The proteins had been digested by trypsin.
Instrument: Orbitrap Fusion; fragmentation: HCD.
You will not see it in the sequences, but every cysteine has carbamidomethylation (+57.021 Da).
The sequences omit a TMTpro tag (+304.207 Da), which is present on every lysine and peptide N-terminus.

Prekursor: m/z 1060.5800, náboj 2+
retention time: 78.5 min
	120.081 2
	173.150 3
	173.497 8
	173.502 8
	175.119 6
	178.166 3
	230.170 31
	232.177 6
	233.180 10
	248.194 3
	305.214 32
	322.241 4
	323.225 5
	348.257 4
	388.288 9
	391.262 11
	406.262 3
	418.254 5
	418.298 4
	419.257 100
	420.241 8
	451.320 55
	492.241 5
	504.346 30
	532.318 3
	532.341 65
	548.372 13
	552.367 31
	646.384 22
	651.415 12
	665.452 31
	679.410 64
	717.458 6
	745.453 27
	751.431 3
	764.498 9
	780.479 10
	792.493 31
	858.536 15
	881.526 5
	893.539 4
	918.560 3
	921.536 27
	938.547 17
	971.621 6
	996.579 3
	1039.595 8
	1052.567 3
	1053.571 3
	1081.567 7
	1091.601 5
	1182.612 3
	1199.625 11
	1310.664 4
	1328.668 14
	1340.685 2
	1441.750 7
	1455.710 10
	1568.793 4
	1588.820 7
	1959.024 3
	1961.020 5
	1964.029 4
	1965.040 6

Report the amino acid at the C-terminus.
Lysine (K).

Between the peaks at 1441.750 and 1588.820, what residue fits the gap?
The gap equals 147.070 and corresponds to phenylalanine (F), which has a residue mass of 147.068.

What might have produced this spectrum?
{"NIFIECTGTDLTK": "99%"}

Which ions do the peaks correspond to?
imm. F (120.081), cleaved tag (305.214), a_1 (391.262), b_1 (419.257), y_1 (451.320), a_2 (504.346), b_2 (532.341), y_2 (552.367), a_3 (651.415), y_3 (665.452), b_3 (679.410), a_4 (764.498), y_4 (780.479), b_4 (792.493), y_5 (881.526), a_5 (893.539), b_5 (921.536), y_6 (938.547), y_7 (1039.595), a_6 (1053.571), b_6 (1081.567), b_7 (1182.612), y_8 (1199.625), y_9-H2O (1310.664), y_9 (1328.668), b_9 (1340.685), y_10 (1441.750), b_10 (1455.710), b_11 (1568.793), y_11 (1588.820)

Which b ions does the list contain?
b1, b2, b3, b4, b5, b6, b7, b9, b10 and b11.

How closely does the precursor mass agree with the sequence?
The computed m/z is 1060.5813; the error is therefore -1.2 ppm.

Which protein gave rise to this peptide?
Phenylalanine--tRNA ligase beta subunit (Farsb, Q68FT7), residues 250 to 262 (not unique: other genes encoding it, 1).